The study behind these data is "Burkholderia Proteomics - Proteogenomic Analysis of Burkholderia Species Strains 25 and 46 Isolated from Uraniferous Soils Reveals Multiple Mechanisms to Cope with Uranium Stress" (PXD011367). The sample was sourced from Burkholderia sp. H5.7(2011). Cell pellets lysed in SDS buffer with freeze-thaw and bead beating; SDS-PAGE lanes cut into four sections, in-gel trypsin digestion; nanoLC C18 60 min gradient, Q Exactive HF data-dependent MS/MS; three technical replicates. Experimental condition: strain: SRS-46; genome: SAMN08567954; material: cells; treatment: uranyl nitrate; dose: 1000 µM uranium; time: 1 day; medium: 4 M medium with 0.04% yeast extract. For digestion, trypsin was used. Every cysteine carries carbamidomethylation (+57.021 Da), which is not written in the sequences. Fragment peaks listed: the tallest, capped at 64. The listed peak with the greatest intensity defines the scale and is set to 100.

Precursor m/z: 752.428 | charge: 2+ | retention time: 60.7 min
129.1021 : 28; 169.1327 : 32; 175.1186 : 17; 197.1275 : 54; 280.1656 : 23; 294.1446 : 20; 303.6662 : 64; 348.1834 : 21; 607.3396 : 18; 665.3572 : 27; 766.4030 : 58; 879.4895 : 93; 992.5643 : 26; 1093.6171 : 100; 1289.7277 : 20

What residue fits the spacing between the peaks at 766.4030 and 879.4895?
Observed 113.0865, residue mass 113.0841, matched to leucine or isoleucine (L/I).

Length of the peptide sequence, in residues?
Residues: 15.

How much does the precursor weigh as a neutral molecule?
Neutral mass: 1502.841 Da; formula: (m/z − 1.00728) × 2.

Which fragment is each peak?
348.18 is y4+, 665.36 is y7+ +GFL, 766.40 is y8+ +T, 879.49 is y9+ +L, 992.56 is y10+ +I, 1093.62 is y11+ +T, 1289.73 is y13+ +PV, 129.10 is y1-H2O+, 294.14 is b3-H2O+, 607.34 is b6-H2O+, 169.13 is PV-CO internal, 197.13 is PV internal

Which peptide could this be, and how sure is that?
[Acetyl]-ATPVTILTGFLGSGK
Confidence: 0.99

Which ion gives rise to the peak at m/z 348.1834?
At m/z 348.1834: y4+, corresponding to the last 4 residues (GSGK), charge 1+.

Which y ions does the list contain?
y4, y7, y8, y9, y10, y11 and y13.